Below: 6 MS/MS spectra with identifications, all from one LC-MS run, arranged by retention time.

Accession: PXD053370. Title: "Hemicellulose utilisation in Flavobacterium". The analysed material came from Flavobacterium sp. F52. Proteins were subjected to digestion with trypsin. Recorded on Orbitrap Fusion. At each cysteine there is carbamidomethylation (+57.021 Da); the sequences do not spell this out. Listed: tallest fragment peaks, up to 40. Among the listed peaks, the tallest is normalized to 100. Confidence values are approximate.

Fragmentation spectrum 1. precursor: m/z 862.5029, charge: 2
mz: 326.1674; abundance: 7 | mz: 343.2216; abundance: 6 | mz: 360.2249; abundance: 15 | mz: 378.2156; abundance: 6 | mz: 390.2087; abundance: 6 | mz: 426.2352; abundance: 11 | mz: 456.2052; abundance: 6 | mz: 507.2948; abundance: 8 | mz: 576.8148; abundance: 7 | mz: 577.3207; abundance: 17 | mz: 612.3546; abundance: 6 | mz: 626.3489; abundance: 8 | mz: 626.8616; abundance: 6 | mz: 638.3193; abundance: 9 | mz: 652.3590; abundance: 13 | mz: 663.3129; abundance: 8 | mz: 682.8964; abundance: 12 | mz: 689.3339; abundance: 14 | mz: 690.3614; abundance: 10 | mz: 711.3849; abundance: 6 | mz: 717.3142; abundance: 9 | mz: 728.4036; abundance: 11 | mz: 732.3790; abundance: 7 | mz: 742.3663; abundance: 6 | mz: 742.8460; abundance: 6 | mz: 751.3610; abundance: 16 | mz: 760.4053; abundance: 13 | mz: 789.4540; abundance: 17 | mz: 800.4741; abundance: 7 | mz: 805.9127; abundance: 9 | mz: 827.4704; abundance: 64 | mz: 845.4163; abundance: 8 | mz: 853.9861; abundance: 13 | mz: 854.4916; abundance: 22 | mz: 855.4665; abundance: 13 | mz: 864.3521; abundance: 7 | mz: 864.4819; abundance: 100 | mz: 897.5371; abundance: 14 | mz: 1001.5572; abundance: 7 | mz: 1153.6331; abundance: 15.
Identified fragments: {"y3": 360.2249, "y7": 800.4741, "y8": 897.5371, "b7": 728.4036, "b8": 827.4704, "b11^2": 576.8148, "b12^2": 626.3489, "b13^2": 682.8964, "b15^2": 789.4540, "b7-NH3": 711.3849, "p-NH3^2": 853.9861, "internal PID": 326.1674, "p-NH3^2 iso1": 854.4916}
Ranking:
1. RTVVNSAVPIDVINVK - 0.90
Elemental formula: C76H134N22O23

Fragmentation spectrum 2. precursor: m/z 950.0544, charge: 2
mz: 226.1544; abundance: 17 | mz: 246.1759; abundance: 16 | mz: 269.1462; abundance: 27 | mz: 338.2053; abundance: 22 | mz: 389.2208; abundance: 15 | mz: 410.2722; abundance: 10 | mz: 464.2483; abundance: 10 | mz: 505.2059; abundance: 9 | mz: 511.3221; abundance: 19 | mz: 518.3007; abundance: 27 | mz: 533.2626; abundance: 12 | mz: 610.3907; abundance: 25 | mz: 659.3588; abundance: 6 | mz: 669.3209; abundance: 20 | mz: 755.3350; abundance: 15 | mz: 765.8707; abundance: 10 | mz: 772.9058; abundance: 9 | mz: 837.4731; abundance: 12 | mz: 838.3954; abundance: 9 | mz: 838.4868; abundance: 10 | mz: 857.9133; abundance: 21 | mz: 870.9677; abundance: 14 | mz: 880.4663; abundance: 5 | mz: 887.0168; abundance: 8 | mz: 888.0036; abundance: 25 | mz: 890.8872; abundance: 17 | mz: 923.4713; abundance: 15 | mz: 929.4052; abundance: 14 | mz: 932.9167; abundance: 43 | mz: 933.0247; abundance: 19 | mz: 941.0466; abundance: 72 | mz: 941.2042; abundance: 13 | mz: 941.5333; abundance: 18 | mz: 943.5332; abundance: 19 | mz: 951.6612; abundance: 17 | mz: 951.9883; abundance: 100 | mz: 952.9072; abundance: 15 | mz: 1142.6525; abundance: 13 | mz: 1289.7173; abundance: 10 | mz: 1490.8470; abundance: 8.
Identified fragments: {"y4": 518.3007, "y10": 1142.6525, "y11": 1289.7173, "y15^2": 837.4731, "b2": 226.1544, "b4": 410.2722, "b5": 511.3221, "b6": 610.3907, "p-H2O^2": 941.0466, "p-NH3^2": 941.5333}
Ranking:
1. KPAITVFPDSIVLTNKR - 0.90
Elemental formula: C87H147N23O24

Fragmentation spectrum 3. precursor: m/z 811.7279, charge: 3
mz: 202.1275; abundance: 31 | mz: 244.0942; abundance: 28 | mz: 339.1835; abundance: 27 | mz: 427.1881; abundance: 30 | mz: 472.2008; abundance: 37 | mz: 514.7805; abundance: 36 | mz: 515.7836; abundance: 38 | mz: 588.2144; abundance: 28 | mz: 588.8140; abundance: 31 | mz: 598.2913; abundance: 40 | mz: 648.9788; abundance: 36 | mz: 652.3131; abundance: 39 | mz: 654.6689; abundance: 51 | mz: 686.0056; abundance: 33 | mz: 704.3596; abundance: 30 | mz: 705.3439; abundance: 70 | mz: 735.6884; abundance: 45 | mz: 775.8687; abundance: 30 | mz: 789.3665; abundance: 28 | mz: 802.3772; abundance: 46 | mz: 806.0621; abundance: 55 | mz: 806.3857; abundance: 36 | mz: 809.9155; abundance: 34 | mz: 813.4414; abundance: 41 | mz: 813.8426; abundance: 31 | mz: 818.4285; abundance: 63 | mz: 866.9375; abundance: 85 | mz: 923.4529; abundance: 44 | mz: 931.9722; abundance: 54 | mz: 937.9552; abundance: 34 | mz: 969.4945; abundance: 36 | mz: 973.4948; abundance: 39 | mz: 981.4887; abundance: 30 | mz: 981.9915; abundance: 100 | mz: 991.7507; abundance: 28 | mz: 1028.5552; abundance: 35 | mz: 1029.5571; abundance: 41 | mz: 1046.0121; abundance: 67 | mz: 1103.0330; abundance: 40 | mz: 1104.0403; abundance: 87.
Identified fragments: {"y6": 705.3439, "y7": 818.4285, "y9": 1028.5552, "y9^2": 514.7805, "y14^2": 809.9155, "y15^2": 866.9375, "y17^2": 981.4887, "y18^2": 1046.0121, "y19^2": 1103.0330, "y19^3": 735.6884, "b4": 472.2008, "y9 iso1": 1029.5571}
Ranking:
1. DINETQNTEVNFPIIADEDKK - 0.90
Elemental formula: C104H165N27O40

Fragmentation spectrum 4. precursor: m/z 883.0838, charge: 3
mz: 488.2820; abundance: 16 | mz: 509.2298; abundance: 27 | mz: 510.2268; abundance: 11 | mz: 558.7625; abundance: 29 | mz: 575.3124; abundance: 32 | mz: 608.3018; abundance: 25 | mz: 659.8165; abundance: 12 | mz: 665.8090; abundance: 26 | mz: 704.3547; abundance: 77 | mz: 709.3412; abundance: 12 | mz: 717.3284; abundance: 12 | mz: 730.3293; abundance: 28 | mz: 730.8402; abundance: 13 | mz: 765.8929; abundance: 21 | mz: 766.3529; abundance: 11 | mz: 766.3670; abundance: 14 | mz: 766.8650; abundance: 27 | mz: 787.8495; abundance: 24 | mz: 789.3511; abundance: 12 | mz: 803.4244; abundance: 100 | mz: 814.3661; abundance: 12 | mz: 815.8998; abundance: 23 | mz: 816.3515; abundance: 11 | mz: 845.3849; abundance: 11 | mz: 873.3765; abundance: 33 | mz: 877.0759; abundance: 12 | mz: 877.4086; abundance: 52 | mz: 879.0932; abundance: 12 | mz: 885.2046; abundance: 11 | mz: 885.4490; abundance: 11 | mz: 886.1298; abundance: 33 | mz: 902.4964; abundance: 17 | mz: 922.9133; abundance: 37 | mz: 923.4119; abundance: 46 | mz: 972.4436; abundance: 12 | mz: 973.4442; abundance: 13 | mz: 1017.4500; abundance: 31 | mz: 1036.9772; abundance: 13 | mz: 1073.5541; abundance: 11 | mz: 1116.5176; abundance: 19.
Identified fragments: {"y4": 488.2820, "y5": 575.3124, "y6": 704.3547, "y7": 803.4244, "y8": 902.4964, "y10": 1073.5541, "y14^2": 766.3670, "y15^2": 815.8998, "b7": 789.3511, "b9": 1017.4500, "b9^2": 509.2298, "b10": 1116.5176, "b10^2": 558.7625, "b11^2": 608.3018, "b12^2": 665.8090, "b13^2": 730.3293, "b14^2": 787.8495, "b15^2": 816.3515, "b16^2": 873.3765, "b17^2": 922.9133, "b18^2": 972.4436, "b19^2": 1036.9772, "p-H2O^3": 877.0759, "p-NH3^3": 877.4086, "b17^2 iso1": 923.4119}
Ranking:
1. VMKDDAEEVVVDEDGNVVESAIER - 0.99
Elemental formula: C109H179N29O45S

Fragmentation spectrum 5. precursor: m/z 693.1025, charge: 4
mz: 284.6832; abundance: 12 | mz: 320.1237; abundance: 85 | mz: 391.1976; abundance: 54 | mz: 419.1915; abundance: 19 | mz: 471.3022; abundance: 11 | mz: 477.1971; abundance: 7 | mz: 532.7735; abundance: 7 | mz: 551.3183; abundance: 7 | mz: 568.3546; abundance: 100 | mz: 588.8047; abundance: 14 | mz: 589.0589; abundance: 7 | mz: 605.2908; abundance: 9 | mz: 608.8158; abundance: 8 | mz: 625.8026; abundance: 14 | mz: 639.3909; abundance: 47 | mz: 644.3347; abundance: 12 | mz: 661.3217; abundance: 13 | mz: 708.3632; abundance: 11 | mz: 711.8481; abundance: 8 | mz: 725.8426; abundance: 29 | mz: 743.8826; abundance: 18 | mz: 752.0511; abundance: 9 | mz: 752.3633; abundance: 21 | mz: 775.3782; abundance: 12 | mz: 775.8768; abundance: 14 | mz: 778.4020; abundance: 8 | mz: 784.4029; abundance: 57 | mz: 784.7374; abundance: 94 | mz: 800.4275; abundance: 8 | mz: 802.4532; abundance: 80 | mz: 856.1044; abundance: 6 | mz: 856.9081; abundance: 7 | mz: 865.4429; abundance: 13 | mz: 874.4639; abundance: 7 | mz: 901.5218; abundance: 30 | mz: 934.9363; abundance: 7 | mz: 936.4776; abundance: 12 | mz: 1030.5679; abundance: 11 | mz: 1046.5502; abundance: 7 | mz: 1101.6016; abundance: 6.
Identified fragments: {"y4": 471.3022, "y5": 568.3546, "y5^2": 284.6832, "y6": 639.3909, "y7": 802.4532, "y8": 901.5218, "y9": 1030.5679, "y10": 1101.6016, "y11^2": 608.8158, "y12^2": 644.3347, "y13^2": 708.3632, "y14^2": 743.8826, "y15^2": 800.4275, "y20^3": 752.0511, "y21^3": 784.4029, "b3": 320.1237, "b4": 419.1915, "b17^2": 934.9363, "y16-NH3^2": 865.4429, "a4": 391.1976, "internal PYTD": 477.1971, "internal PYTDK": 605.2908, "internal PYTDKF": 752.3633, "y21^3 iso1": 784.7374}
Ranking:
1. FGDVPYTDKFLAQADAEVYAPAKPR - 0.99
Elemental formula: C128H189N31O38

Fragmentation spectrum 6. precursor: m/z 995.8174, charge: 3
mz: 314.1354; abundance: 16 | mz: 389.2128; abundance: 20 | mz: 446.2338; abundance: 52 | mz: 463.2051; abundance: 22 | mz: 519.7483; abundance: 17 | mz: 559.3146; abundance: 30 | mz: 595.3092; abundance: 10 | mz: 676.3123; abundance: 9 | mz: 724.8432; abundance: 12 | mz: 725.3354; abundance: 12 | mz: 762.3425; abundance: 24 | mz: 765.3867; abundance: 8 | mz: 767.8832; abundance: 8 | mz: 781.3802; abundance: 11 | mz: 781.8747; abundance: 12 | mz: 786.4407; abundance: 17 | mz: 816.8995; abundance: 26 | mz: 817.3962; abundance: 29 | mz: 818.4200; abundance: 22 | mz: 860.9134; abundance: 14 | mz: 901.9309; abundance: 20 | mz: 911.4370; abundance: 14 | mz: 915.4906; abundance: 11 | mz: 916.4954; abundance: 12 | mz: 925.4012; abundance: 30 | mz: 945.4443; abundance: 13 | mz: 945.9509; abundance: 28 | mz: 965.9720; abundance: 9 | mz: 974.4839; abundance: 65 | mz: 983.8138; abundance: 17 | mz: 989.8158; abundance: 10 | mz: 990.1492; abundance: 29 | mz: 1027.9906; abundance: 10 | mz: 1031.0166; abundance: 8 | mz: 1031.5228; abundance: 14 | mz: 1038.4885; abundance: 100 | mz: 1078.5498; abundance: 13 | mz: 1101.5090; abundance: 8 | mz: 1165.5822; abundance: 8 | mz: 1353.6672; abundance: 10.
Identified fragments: {"y4": 389.2128, "y5": 446.2338, "y6": 559.3146, "y8": 786.4407, "y9": 915.4906, "y10": 1078.5498, "y11": 1165.5822, "y13": 1353.6672, "y19^2": 974.4839, "y20^2": 1031.0166, "b6": 762.3425, "b7": 925.4012, "b7^2": 463.2051, "b8": 1038.4885, "b8^2": 519.7483, "b11^2": 676.3123, "b12^2": 724.8432, "b13^2": 781.3802, "b14^2": 816.8995, "y19-NH3^2": 965.9720, "b16-H2O^2": 901.9309, "b17-H2O^2": 945.4443, "b17-NH3^2": 945.9509, "p-H2O^3": 989.8158, "p-NH3^3": 990.1492, "internal PTD": 314.1354, "internal PTDPLA": 595.3092, "b13^2 iso1": 781.8747, "b14^2 iso1": 817.3962, "y9 iso1": 916.4954, "y20^2 iso1": 1031.5228}
Ranking:
1. REDDFVYLPTDPLASTSYENILGGNAK - 0.99
Elemental formula: C132H201N33O46